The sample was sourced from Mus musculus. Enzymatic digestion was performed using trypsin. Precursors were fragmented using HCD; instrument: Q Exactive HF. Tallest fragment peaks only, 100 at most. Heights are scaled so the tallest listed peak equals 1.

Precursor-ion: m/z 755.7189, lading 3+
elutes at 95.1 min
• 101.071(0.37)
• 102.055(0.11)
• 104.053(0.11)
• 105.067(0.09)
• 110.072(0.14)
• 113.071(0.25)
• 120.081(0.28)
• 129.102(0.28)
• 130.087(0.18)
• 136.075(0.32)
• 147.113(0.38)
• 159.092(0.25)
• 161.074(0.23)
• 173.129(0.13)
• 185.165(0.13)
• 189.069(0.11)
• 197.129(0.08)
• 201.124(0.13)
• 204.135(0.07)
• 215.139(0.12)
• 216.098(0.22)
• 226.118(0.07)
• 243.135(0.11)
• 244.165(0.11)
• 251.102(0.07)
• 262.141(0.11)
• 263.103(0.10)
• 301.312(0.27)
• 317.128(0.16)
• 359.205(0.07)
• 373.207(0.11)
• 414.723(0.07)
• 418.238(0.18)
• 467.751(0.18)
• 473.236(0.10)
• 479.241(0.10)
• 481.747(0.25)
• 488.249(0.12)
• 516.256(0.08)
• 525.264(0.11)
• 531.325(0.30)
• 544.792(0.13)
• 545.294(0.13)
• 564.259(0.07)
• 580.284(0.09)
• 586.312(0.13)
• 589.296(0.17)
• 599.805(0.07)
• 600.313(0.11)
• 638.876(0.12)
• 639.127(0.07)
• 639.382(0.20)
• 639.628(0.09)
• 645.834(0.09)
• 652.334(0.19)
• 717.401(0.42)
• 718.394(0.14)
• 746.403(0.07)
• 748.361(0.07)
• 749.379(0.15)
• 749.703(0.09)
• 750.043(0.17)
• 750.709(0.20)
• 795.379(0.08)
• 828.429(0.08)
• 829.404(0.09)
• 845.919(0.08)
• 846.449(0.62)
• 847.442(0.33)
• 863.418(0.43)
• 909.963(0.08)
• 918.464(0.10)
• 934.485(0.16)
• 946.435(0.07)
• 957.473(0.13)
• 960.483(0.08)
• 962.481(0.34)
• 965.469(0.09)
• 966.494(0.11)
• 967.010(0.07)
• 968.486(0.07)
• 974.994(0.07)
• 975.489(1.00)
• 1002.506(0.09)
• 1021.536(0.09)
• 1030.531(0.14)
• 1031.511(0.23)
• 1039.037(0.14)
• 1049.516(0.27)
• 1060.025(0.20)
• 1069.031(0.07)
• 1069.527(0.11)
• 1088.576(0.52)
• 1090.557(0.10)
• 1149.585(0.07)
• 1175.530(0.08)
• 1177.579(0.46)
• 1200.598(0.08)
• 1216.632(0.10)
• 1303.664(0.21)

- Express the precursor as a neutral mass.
  The neutral mass is 2264.135 Da, from (m/z − 1.00728) × 3.

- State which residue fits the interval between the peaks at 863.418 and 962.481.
  Here the gap is 99.063, a match for valine (V) with its residue mass of 99.068.

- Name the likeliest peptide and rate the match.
  GMQIRYNVSQLEEWLRDK (prob. 99%)

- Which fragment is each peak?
  - 975.489: y7
- 846.449: y6
- 1088.576: y8
- 1177.579: b10
- 863.418: b7
- 717.401: y5
- 147.113: y1
- 101.071: Q immonium
- 962.481: b8
- 136.075: Y immonium
- 531.325: y4
- 129.102: y1-H2O
- 1049.516: b9
- 159.092: W immonium
- 481.747: b8^2
- 1031.511: b9-H2O
- 161.074: a2
- 216.098: internal-SQ
- 1303.664: y10
- 1060.025: b17^2
- 652.334: y10^2
- 418.238: y3
- 130.087: y1-NH3
- 589.296: b10^2
- 750.043: p-NH3^3
- 317.128: b3
- 749.379: b6
- 1030.531: y16-NH3^2
- 1039.037: y16^2
- 957.473: y7-H2O
- 545.294: y8^2 M+1
- 544.792: y8^2
- 586.312: b5
- 488.249: y7^2
- 215.139: internal-LE-CO
- 262.141: y2
- 600.313: y9-NH3^2
- 104.053: M immonium
- 189.069: b2
- 102.055: E immonium
- 243.135: internal-LE
- 966.494: y15-NH3^2
- 525.264: b9^2
- 1216.632: y9
- 473.236: b8-NH3^2
- 918.464: y14^2
- 479.241: y7-H2O^2
- 580.284: b10-H2O^2
- 1002.506: b16^2
- 645.834: b11^2
- 516.256: b9-H2O^2
- 909.963: y14-NH3^2
- 828.429: y6-H2O
- 414.723: y6-H2O^2
- 1149.585: a10
- 359.205: y5^2

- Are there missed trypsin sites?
  Count: 2. Location: after R5 and R16.

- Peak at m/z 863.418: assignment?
  The ion observed at m/z 863.418 is b7. It represents the first 7 residues (GMQIRYN), charge 1+.